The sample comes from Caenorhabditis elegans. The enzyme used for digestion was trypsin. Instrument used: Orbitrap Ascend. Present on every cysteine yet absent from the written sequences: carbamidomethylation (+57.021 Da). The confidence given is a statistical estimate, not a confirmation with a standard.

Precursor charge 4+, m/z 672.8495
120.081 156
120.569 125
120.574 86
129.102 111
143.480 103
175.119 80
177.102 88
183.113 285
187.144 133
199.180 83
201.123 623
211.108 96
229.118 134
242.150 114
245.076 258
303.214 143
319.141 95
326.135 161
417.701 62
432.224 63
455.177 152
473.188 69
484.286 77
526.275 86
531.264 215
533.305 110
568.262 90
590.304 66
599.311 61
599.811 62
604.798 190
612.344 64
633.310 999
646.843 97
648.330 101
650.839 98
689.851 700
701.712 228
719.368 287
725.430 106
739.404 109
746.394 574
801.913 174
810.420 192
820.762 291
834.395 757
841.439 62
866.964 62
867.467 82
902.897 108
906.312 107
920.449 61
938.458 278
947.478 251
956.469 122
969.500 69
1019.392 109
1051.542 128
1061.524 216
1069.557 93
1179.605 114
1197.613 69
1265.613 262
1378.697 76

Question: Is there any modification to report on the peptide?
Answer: Nope.

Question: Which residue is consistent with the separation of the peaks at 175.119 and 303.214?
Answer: They sit 128.095 apart, and that matches lysine (K) (residue mass 128.095).

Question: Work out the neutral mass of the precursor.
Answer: The calculation (m/z − 1.00728) × 4 returns 2687.369 Da.

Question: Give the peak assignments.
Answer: {"immonium F": 120.081, "y_1": 175.119, "a_2": 201.123, "b_2-H2O": 211.108, "b_2": 229.118, "internal-QL": 242.150, "internal-DE": 245.076, "y_2": 303.214, "internal-GFN": 319.141, "b_3-H2O": 326.135, "y_7^2": 417.701, "internal-LGFN": 432.224, "b_4-H2O": 455.177, "b_4": 473.188, "internal-INKQ": 484.286, "b_9-H2O^2": 526.275, "y_9^2": 531.264, "y_4": 533.305, "b_5-H2O": 568.262, "b_10-H2O^2": 590.304, "b_10^2": 599.311, "b_10^2 M+1": 599.811, "y_10^2": 604.798, "y_11^2": 633.310, "b_11-H2O^2": 646.843, "y_5": 648.330, "y_12^2": 689.851, "y_18^3": 701.712, "y_6": 719.368, "y_19^3": 739.404, "y_13^2": 746.394, "y_14-NH3^2": 801.913, "y_14^2": 810.420, "y_21^3": 820.762, "y_7": 834.395, "y_15^2": 866.964, "y_15^2 M+1": 867.467, "b_8-H2O": 938.458, "y_8": 947.478, "b_8": 956.469, "b_9-H2O": 1051.542, "y_9": 1061.524, "b_9": 1069.557, "b_10-H2O": 1179.605, "b_10": 1197.613, "y_11": 1265.613, "y_12": 1378.697}

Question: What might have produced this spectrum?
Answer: EVDEINKQLQLLGFNIDADTEKR
P(correct): 99%

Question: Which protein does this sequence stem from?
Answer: Mitotic chromosome and X-chromosome-associated protein mix-1 (mix-1, Q09591), residues 456 to 478.